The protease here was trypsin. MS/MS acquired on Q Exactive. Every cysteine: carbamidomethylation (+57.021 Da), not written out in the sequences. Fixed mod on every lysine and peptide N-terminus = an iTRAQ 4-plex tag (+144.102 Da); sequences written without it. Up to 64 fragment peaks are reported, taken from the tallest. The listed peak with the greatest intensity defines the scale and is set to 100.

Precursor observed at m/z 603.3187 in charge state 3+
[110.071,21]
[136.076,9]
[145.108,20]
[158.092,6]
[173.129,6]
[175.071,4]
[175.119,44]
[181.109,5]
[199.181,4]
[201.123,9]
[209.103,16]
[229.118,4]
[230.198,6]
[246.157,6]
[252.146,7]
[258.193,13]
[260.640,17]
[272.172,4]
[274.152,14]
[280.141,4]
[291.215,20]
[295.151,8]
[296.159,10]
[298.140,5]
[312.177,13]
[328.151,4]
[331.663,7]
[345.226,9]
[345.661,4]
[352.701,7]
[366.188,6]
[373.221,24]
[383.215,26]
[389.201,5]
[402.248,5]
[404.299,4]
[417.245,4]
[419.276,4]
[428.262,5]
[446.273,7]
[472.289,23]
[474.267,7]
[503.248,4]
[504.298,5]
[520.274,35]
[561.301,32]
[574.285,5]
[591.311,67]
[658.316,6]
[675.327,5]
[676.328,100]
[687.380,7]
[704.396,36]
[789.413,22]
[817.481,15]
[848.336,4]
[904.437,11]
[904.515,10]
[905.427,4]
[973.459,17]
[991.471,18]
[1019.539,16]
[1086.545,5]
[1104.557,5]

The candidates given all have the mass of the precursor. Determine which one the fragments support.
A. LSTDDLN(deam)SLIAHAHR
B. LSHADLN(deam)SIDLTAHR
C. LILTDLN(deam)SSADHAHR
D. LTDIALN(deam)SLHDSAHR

The peptide is LSTDDLN(deam)SLIAHAHR (A). Matches (b and y ions) = 21 for A, 5 for B, 6 for C and 5 for D.

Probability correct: 99%
Fragment assignments: 175.12 = y1, 312.18 = y2, 383.22 = y3, 520.27 = y4, 260.64 = y4 2+, 591.31 = y5, 296.16 = y5 2+, 704.40 = y6, 352.70 = y6 2+, 817.48 = y7, 904.52 = y8, 1019.54 = y9, 258.19 = b1, 345.23 = b2, 446.27 = b3, 561.30 = b4, 676.33 = b5, 789.41 = b6, 904.44 = b7, 991.47 = b8, 1104.56 = b9, 158.09 = y1-NH3, 295.15 = y2-NH3, 366.19 = y3-NH3, 503.25 = y4-NH3, 574.29 = y5-NH3, 428.26 = b3-H2O, 658.32 = b5-H2O, 973.46 = b8-H2O, 1086.55 = b9-H2O, 230.20 = a1, 173.13 = internal SL-CO, 181.11 = internal AH-CO, 201.12 = internal SL, 209.10 = internal AH, 229.12 = internal DL, 280.14 = internal AHA, 110.07 = H immonium, 145.11 = whole tag